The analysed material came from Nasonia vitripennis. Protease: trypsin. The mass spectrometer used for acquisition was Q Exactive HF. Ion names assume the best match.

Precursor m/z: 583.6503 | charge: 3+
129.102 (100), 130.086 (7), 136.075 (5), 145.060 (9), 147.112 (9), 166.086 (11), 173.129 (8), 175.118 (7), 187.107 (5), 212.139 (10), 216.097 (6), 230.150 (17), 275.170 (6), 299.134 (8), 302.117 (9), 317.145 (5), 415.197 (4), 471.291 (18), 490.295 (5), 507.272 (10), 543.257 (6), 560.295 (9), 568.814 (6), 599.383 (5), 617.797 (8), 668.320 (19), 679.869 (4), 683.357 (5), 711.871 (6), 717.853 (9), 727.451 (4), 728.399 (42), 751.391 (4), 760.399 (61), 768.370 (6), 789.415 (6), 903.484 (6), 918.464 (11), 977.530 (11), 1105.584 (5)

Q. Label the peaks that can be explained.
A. 129.102 = y1-H2O; 760.399 = y14^2; 728.399 = y14-CH4SO^2; 471.291 = y5; 230.150 = b2; 977.530 = y9; 212.139 = b2-H2O; 147.112 = y1; 302.117 = internal PGM[+15.9949]; 130.086 = y1-NH3; 275.170 = y3; 711.871 = y13^2; 543.257 = internal PGM[+15.9949]LQ; 136.075 = imm Y; 599.383 = y6; 683.357 = y12^2; 1105.584 = y10; 751.391 = y14-H2O^2; 679.869 = y13-CH4SO^2; 727.451 = y7; 415.197 = internal PGM[+15.9949]L

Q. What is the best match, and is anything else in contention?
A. {"TKPGM[+15.9949]LQSYQKPVGAK": "99%"}
Likely interfering peptide: SGATVTDSEGNEIKQSK (3+, m/z 584.29): 145.060 = b2; 216.097 = b3; 317.145 = b4; 490.295 = y4; 903.484 = y8